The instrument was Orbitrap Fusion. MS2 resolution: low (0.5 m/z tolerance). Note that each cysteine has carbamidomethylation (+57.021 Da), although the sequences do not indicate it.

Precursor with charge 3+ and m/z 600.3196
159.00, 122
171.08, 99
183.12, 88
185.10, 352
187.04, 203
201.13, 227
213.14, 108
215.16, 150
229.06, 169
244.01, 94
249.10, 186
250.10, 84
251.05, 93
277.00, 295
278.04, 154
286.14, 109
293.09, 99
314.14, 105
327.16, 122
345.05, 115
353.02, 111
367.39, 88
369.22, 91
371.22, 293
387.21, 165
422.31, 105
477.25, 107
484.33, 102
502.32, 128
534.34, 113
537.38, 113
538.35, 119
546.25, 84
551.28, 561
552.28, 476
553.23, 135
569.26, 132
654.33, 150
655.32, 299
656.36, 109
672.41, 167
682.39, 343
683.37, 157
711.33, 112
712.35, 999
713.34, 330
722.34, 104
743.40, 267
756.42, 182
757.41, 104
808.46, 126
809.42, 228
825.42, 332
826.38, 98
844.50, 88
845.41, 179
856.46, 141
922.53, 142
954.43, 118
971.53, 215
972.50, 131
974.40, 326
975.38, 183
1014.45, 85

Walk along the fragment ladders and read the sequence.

Since the precursor at m/z 600.3196 has charge 3+, its neutral mass is 1797.937 Da.

We read the y series from the C-terminus, starting from water plus a proton (19.018):
y(n) 185.10: +166.08 = a stretch of undetermined residues
y(n) 314.14: +129.04 = E
y(n) 371.22: +57.08 = G
y(n) 484.33: +113.11 = L/I
y(n) 655.32: +170.99 = a gap consistent with G + N
y(n) 712.35: +57.03 = G
y(n) 825.42: +113.07 = L/I
y(n) 954.43: +129.01 = E
Gap from the last y ion to MH+: 844.51 = a stretch of undetermined residues

b ladder from the N-terminus, baseline proton = 1.007:
b(n) 422.31: +421.30 = a stretch of undetermined residues
b(n) 569.26: +146.95 = F
b(n) 682.39: +113.13 = L/I
b(n) 845.41: +163.02 = Y
b(n) 974.40: +128.99 = E

Reading, N- to C-terminus: {421.30}FLYELG{170.99}LGE{166.08} (unresolved stretches are given as masses). Leu and Ile weigh the same, so both are written L.

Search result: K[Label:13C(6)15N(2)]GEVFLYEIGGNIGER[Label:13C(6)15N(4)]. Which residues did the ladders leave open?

421.30: K[Label:13C(6)15N(2)]GEV, 421.242 by calculation
170.99: GN, 171.064 by calculation
166.08: R[Label:13C(6)15N(4)], 166.109 by calculation
The peptide's calculated mass is 1797.938 Da.

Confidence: 99%
Peak labels: 185.10 is y1 | 314.14 is y2 | 371.22 is y3 | 484.33 is y4 | 655.32 is y6 | 712.35 is y7 | 825.42 is y8 | 954.43 is y9 | 422.31 is b4 | 569.26 is b5 | 682.39 is b6 | 845.41 is b7 | 974.40 is b8 | 743.40 is b14²⁺ | 551.28 is b5-H2O | 656.36 is y6 isotope | 683.37 is b6 isotope | 713.34 is y7 isotope | 826.38 is y8 isotope | 975.38 is b8 isotope